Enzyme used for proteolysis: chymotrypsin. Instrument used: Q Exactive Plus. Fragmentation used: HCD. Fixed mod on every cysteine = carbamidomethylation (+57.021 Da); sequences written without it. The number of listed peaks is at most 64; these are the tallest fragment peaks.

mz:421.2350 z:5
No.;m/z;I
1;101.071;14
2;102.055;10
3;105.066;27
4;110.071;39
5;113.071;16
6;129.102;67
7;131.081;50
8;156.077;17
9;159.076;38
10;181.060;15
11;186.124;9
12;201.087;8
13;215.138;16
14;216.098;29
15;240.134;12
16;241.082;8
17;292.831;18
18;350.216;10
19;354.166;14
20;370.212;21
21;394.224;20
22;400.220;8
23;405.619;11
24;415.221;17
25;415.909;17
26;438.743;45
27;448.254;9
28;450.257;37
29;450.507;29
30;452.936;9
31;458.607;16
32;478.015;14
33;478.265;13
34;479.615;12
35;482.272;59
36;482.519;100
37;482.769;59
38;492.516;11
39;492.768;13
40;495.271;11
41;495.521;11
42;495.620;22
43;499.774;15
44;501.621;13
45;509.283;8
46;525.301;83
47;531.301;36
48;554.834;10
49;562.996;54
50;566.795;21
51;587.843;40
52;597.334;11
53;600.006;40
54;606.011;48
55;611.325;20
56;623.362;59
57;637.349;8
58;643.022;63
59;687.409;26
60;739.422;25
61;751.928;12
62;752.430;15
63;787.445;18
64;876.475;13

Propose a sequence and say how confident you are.
ASQELAEKALGKHKERIGH 99%

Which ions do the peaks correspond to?
525.301 -> y(14) 3+; 623.362 -> y(11) 2+; 562.996 -> y(15) 3+; 131.081 -> a(2); 606.011 -> y(16) 3+; 438.743 -> y(7) 2+; 587.843 -> y(10) 2+; 110.071 -> immonium H; 159.076 -> b(2); 531.301 -> y(9) 2+; 216.098 -> int SQ; 687.409 -> y(12) 2+; 739.422 -> y(6); 370.212 -> y(6) 2+; 611.325 -> y(5); 292.831 -> y(7) 3+; 787.445 -> y(14) 2+; 415.909 -> y(11) 3+; 156.077 -> y(1); 458.607 -> y(12) 3+; 752.430 -> y(13) 2+ iso1; 101.071 -> immonium Q; 501.621 -> y(13) 3+; 876.475 -> y(7); 751.928 -> y(13) 2+; 102.055 -> immonium E; 186.124 -> int GK; 201.087 -> int AE; 400.220 -> int AEKA

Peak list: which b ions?
b2.